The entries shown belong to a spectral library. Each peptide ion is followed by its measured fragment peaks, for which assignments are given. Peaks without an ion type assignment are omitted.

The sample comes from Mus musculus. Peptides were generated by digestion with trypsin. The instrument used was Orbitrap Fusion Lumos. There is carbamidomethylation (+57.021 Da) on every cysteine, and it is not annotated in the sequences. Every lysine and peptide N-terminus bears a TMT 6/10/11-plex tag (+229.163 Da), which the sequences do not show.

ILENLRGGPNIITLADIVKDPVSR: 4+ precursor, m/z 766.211
175.119 <15> "y1"
230.171 <44> "whole tag"
245.125 <5> "y2-NH3"
262.151 <3> "y2"
284.160 <3> "internal PVS"
315.260 <8> "a1"
343.255 <15> "b1"
441.246 <6> "y4-NH3"
456.339 <3> "b2"
458.273 <100> "y4"
571.859 <6> "y8++"
572.361 <11> "internal VKD"
585.382 <7> "b3"
647.378 <13> "b10++"
647.880 <17> "b10++ isotope"
685.446 <6> "internal DIVK"
699.424 <6> "b4"
703.921 <8> "b11++"
760.464 <3> "b12++"
810.987 <8> "b13++"
811.488 <9> "b13++ isotope"
960.562 <6> "b16++"
1066.629 <4> "b18++"
Conf.: 99%